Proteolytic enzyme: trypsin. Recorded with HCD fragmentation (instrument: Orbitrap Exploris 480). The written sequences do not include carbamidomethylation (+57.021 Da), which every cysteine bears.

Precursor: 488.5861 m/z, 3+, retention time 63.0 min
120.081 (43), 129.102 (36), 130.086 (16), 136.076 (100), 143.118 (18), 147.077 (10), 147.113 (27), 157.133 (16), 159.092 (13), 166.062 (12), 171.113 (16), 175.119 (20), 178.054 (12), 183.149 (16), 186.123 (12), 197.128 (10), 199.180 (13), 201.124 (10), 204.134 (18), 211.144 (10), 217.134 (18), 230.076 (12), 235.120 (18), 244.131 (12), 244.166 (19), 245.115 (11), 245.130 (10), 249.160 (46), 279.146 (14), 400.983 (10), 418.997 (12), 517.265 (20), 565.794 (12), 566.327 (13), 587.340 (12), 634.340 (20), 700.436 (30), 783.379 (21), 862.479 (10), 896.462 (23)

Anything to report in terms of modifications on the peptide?
None.

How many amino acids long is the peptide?
A total of 12 residues.

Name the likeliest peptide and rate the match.
VAYPHLYNSFPR
Confidence: 0.99
Other contenders: nothing close

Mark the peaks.
175.119 is y1; 783.379 is y6; 896.462 is y7; 517.265 is y8^2; 565.794 is y9^2; 171.113 is b2; 245.130 is y4-NH3^2; 143.118 is a2; 120.081 is immonium F; 136.076 is immonium Y